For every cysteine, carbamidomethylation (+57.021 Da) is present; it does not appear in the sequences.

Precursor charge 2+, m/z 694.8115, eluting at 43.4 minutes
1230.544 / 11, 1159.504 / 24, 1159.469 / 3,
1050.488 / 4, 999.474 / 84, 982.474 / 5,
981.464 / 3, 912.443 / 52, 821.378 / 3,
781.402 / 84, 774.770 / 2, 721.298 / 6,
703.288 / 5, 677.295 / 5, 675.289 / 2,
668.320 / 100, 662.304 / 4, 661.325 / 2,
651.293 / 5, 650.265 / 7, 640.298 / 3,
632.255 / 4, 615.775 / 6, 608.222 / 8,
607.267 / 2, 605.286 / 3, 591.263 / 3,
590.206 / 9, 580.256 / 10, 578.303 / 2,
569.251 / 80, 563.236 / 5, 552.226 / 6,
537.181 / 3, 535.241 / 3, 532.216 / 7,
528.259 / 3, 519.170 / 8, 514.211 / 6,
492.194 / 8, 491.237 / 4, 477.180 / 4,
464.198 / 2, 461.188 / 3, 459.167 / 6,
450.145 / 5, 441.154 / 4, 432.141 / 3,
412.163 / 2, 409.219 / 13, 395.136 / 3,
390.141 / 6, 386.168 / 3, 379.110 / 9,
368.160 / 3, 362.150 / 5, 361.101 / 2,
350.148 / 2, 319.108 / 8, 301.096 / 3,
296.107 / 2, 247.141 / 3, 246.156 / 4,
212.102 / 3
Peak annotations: b(3)-18 = 212.102; y(2) = 246.156; internal SAC-18 = 301.096; internal SAC = 319.108; internal CSM-18 = 361.101; a(4) = 362.150; internal CSM = 379.110; b(4) = 390.141; internal CYA = 395.136; y(3) = 409.219; internal ACSM = 450.145; b(5)-18 = 459.167; b(5) = 477.180; y(8)-18(2+) = 491.237; internal CSML = 492.194; y(4)-17 = 552.226; y(4) = 569.251; y(9)(2+) = 580.256; b(6)-18 = 590.206; y(10)-17(2+) = 607.267; b(6) = 608.222; y(10)(2+) = 615.775; y(5)-17 = 651.293; y(5) = 668.320; b(7)-18 = 703.288; b(7) = 721.298; y(6) = 781.402; y(7) = 912.443; y(8)-18 = 981.464; y(8) = 999.474; y(9) = 1159.504; y(10) = 1230.544
Rank 1: ASACSMLVCYAR, probability 99%
Chemical formula: C56H93N17O18S3
Mass error: +2.7 ppm
Backbone bonds with an ion: 9 of 11
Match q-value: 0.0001
Neutral mass: 1387.608 Da

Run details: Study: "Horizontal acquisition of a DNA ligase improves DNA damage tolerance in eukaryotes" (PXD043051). Material from Adineta vaga was analysed. Experimental condition: material: whole animal soluble protein extract. Proteins were proteolysed with trypsin. The spectra were recorded on timsTOF Pro.